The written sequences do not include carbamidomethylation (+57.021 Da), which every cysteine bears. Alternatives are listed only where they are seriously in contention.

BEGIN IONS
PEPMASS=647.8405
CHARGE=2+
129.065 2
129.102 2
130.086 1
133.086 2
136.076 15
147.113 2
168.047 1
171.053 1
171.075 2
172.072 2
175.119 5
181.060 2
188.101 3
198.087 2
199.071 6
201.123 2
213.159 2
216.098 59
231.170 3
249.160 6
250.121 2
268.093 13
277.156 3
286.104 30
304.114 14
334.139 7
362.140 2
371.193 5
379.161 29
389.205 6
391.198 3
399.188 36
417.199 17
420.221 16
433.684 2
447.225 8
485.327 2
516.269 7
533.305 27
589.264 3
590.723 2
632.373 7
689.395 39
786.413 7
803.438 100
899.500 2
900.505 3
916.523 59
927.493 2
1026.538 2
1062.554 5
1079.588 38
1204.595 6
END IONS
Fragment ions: 175.119 = y(1)+ | 420.221 = y(4)+ | 533.305 = y(5)+ | 632.373 = y(6)+ | 689.395 = y(7)+ | 803.438 = y(8)+ | 916.523 = y(9)+ | 1079.588 = y(10)+ | 216.098 = b(2)+ | 379.161 = b(3)+ | 786.413 = y(8)-NH3+ | 899.500 = y(9)-NH3+ | 1062.554 = y(10)-NH3+ | 198.087 = b(2)-H2O+ | 199.071 = b(2)-NH3+ | 589.264 = b(5)-NH3+ | 188.101 = a(2)+ | 172.072 = int. NG | 201.123 = int. IS | 213.159 = int. VI | 249.160 = int. YL-CO | 277.156 = int. YL | 391.198 = int. NYL | 136.076 = imm(Y) | 900.505 = y(9)-NH3+ iso1
Call: TNYLNGVISASR - confident
PTMs: none; Calculated monoisotopic mass: 1293.6677 Da; Mass error: -1.0 ppm; Backbone bonds with an ion: 8 of 11; Protein's organism: Trichoplusia ni; Order not shown by the fragments: T1-N2, S9-S11

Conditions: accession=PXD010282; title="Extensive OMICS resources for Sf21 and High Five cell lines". Species listed for the study: Spodoptera frugiperda and Trichoplusia ni. Experimental condition: strain: High Five; material: cells; extract: tryptic peptides, high pH reversed-phase prefractionated; method: MaxQuant Andromeda peak list, HCD FTMS. Digestion of the proteins employed trypsin. The software merged each recognised isotope cluster into one peak at charge 1.